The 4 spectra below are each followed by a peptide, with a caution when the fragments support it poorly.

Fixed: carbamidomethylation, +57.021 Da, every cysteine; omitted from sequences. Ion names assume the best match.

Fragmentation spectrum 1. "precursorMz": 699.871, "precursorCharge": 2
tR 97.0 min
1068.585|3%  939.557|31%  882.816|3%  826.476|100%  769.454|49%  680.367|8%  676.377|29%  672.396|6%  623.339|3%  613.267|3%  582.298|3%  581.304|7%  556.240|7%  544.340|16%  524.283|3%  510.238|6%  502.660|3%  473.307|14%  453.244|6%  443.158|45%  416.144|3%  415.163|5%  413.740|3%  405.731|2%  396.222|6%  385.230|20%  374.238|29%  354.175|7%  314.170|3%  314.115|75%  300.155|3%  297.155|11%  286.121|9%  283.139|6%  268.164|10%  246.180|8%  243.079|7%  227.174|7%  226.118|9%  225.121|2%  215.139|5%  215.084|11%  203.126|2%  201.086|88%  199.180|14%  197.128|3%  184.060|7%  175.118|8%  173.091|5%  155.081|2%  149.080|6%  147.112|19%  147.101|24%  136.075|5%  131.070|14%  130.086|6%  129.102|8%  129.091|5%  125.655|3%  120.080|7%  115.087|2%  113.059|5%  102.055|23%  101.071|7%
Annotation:
101.071 Q immonium
102.055 E immonium
129.102 y1-H2O
130.086 y1-NH3
147.112 y1
246.180 y2
268.164 int LGP
283.139 int GPQ
297.155 int PQA
300.155 int VAE
314.170 int AEL
354.175 int GPQA
374.238 y4
385.230 y8²⁺
396.222 int LGPQ
413.740 y9²⁺
453.244 int PQAVG
473.307 y5
524.283 int PQAVGA
544.340 y6
672.396 y7
769.454 y8
826.476 y9
939.557 y10
Proposed sequence: CVAELGPQAVGAVK - 99%
Modifications: only the fixed ones
Source protein: Secretoglobin family 3A member 1 (SCGB3A1, Q96QR1)
Residues: 78-91
Residues whose order the peaks leave open: C1-E4, G11-A12

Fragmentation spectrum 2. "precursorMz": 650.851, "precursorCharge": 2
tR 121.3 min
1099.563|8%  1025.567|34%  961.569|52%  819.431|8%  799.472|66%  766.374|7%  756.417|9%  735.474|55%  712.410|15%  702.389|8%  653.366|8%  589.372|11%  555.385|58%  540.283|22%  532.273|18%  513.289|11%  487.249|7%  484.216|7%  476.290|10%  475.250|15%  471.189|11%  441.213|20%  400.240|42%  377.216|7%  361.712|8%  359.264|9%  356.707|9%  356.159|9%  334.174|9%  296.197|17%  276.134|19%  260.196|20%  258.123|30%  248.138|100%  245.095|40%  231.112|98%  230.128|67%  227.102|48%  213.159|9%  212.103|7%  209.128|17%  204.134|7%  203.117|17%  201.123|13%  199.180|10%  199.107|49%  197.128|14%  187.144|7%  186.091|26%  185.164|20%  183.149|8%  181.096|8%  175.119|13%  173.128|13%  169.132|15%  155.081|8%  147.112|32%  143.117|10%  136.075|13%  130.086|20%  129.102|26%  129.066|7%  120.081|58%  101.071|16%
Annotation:
101.071 a1
120.081 F immonium
129.102 y1-H2O
130.086 y1-NH3
147.112 y1
248.138 a2
258.123 b2-H2O
260.196 y2
276.134 b2
296.197 int PVV
356.159 b3-NH3
359.264 y3
400.240 y7²⁺
441.213 int PM(+15.99)PV
471.189 int PEPM(+15.99)
484.216 b4-H2O
513.289 y9²⁺
540.283 int PM(+15.99)PVV
555.385 y5
653.366 int PM(+15.99)PVVL
735.474 y7-CH4SO
799.472 y7
961.569 y9-CH4SO
1025.567 y9
Proposed sequence: QFPEPM(+15.99)PVVLK - 99%
Modifications: oxidation on M6
Source protein: BPI fold-containing family B member 2 (BPIFB2, Q8N4F0)
Residues: 307-317
Residues whose order the peaks leave open: Q1-F2, P3-E4, P5-M6, P7-V8

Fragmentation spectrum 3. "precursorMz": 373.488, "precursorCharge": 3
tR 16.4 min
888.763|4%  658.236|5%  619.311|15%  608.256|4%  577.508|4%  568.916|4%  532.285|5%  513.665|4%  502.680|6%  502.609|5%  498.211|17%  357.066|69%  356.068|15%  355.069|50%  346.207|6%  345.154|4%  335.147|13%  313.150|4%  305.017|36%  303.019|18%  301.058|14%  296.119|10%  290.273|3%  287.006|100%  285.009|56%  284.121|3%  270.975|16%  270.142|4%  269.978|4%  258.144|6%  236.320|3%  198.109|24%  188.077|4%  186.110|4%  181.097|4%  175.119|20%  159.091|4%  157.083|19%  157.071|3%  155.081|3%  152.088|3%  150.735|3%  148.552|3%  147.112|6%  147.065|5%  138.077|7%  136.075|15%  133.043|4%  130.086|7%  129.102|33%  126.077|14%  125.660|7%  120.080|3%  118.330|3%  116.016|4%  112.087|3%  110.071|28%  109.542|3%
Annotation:
112.087 R-NH3 immonium
133.043 C(cam) immonium
136.075 Y immonium
175.119 y1
335.147 y2
498.211 y3
658.236 y4
Proposed sequence: KNM(+15.99)ACYCR - 90%
Modifications: oxidation on M3
Source protein: Neutrophil defensin 1 (DEFA1, P59665)
Residues: 62-69
Residues whose order the peaks leave open: K1-A4

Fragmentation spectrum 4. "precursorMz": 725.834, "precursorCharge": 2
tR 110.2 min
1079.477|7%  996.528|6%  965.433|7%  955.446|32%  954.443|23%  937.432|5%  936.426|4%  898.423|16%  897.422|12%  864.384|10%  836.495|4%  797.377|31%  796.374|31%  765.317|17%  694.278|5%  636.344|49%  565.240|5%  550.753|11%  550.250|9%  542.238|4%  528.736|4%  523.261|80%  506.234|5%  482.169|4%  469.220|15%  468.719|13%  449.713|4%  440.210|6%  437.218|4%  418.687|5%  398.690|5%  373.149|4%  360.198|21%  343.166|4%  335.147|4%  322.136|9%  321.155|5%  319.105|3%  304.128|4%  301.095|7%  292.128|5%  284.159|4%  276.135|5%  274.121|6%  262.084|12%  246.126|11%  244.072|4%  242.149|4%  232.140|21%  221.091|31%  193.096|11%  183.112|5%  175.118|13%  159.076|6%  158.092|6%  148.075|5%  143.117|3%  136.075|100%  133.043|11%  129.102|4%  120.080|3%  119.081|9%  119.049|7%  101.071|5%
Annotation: no ion series assigned
Proposed sequence: unidentified

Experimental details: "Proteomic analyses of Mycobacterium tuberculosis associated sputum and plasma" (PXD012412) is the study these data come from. The study's record names Mycobacterium tuberculosis and Homo sapiens. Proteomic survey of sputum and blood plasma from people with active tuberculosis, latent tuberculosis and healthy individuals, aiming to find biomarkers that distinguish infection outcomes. Proteolytic enzyme: trypsin. Setup: Q Exactive, HCD.